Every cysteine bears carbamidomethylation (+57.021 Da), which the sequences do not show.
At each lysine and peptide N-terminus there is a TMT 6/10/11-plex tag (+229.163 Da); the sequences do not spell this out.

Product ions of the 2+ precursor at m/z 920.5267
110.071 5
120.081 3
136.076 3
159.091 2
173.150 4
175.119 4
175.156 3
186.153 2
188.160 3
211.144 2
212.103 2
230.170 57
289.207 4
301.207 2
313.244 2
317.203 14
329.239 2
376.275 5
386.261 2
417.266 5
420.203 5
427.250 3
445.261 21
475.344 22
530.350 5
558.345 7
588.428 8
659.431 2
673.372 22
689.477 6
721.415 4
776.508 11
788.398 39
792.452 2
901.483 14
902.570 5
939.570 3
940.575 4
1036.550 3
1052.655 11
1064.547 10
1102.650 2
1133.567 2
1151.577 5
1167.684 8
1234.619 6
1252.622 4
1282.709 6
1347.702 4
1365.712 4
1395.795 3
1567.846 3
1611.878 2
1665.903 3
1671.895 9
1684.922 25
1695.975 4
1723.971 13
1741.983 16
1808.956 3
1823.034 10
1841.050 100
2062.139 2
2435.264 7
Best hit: SQIDDLYSTIKV, 99%
PTMs: only the fixed ones; Formula: C77[13C]8H140N16[15N]2O26; Precursor error: -0.4 ppm; Cleavages seen: 10 of 11; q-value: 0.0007; Source protein: Long-chain-fatty-acid--CoA ligase 1 (ACSL1, P33121); Position in protein: 687-698; Precursor neutral mass: 1839.039 Da
Identified fragments: 475.34 y2 +KV | 588.43 y3 +I | 689.48 y4 +T | 776.51 y5 +S | 939.57 y6 +Y | 1052.66 y7 +L | 1167.68 y8 +D | 1282.71 y9 +D | 1395.80 y10 +I | 317.20 b1 +S | 445.26 b2 +Q | 558.35 b3 +I | 673.37 b4 +D | 788.40 b5 +D | 901.48 b6 +L | 1064.55 b7 +Y | 1151.58 b8 +S | 1252.62 b9 +T | 1365.71 b10 +I | 427.25 b2-H2O | 1133.57 b8-H2O | 1234.62 b9-H2O | 1347.70 b10-H2O | 289.21 a1 | 417.27 a2 | 530.35 a3 | 1036.55 a7 | 659.43 int. STIK | 136.08 imm Y | 230.17 tag ion | 940.58 y6 isotope

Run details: This sample is of Homo sapiens origin. Sample conditions: material: esophageal biopsy; multiplexed: Barrett's esophagus, paired adjacent normal and non-Barrett's control biopsies. The digestion used trypsin. Tandem mass spectra were obtained on Q Exactive HF-X. Fragment peaks have been charge-reduced to 1+ wherever their charge could be determined.